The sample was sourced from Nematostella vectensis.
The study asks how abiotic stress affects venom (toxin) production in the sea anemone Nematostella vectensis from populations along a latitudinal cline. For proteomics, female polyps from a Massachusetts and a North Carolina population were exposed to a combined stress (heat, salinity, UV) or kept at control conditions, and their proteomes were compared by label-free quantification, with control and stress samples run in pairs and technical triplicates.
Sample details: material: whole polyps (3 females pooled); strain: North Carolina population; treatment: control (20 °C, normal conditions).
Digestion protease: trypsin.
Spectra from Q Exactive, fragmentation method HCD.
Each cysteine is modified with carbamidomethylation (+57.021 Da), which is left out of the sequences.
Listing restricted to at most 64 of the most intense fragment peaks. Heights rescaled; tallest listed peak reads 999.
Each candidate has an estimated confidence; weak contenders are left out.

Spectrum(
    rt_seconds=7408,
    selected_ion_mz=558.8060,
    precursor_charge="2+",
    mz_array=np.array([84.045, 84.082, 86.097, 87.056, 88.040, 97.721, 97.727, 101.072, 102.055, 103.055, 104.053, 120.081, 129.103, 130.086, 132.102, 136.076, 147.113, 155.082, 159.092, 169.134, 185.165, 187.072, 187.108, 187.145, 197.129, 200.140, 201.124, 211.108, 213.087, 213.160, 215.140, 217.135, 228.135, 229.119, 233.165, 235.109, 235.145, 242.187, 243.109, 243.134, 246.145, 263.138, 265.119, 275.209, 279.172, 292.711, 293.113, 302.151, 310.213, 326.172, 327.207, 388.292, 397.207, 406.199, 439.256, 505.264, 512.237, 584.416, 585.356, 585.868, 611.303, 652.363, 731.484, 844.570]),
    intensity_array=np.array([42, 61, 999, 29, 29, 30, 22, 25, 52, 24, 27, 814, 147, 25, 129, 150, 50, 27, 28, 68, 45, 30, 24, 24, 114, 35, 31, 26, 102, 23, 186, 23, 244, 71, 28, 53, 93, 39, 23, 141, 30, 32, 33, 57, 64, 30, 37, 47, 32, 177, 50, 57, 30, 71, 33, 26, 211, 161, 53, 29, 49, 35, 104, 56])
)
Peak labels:
immonium E-H2O: 84.045
immonium L/I: 86.097
immonium D: 88.040
immonium Q: 101.072
immonium E: 102.055
immonium F: 120.081
y1: 132.102
internal VP-CO: 169.134
internal AD: 187.072
internal VP: 197.129
a2: 200.140
internal VE-CO: 201.124
b2-NH3: 211.108
b2: 228.135
internal VE: 229.119
y2: 279.172
internal PVE: 326.172
b3: 327.207
internal PVEA: 397.207
internal PVEAD: 512.237
b6: 652.363
Ranking: {"VQVPVEADFL": "55%"}
Neutral mass: 1115.597 Da